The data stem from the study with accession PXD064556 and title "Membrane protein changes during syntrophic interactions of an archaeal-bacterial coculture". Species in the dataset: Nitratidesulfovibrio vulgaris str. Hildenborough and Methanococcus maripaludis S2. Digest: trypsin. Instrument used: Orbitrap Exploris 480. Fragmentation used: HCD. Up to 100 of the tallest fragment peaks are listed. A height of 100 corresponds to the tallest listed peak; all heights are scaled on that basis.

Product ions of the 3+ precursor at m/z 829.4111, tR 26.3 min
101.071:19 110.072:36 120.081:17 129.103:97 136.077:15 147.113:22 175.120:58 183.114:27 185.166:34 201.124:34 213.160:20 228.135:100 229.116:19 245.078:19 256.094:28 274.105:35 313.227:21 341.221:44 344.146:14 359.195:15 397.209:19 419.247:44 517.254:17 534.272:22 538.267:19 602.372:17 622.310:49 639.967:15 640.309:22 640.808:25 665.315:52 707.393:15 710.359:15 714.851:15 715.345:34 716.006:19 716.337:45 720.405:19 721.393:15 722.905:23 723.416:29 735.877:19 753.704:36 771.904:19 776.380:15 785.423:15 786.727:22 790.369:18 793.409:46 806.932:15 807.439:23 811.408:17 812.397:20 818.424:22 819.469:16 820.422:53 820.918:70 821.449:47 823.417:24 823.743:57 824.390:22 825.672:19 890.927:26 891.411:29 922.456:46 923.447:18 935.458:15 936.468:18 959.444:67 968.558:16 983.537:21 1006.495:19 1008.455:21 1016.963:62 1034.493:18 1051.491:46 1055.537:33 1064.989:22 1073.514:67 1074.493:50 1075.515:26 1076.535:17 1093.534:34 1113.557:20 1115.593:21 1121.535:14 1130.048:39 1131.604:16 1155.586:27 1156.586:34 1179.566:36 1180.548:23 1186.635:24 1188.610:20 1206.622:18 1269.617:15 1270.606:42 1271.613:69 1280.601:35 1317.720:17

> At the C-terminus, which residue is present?
Arginine (R).

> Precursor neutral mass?
The calculation (m/z − 1.00728) × 3 returns 2485.211 Da.

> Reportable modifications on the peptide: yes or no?
No, nothing to report.

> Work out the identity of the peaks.
a2 101.071; imm(H) 110.072; y1 175.120; internal-SL-H2O 183.114; internal-VI-CO 185.166; internal-SL 201.124; internal-VI 213.160; b3 228.135; internal-DAS-H2O 256.094; internal-DAS 274.105; a4 313.227; b4 341.221; y6²⁺ 397.209; y3 419.247; y4-NH3 517.254; y4 534.272; b11-H2O²⁺ 538.267; y10²⁺ 640.808; y5 665.315; y19³⁺ 753.704; y13²⁺ 776.380; y20³⁺ 786.727; y6 793.409; b8 820.422; parent-H2O³⁺ 823.417; parent-NH3³⁺ 823.743; y15²⁺ 890.927; y7 922.456; b9 935.458; b9 isotope 936.468; y16²⁺ 959.444; b10 1006.495; y17-NH3²⁺ 1008.455; y17²⁺ 1016.963; b19²⁺ 1034.493; y8 1051.491; y18-NH3²⁺ 1064.989; y18²⁺ 1073.514; b11-H2O 1075.515; b11 1093.534; y19-NH3²⁺ 1121.535; y19²⁺ 1130.048; y9 1179.566; b12-H2O 1188.610; b12 1206.622; y10 1280.601

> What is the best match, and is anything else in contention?
GAVILDHNDASLTQEEKMDIMR 99%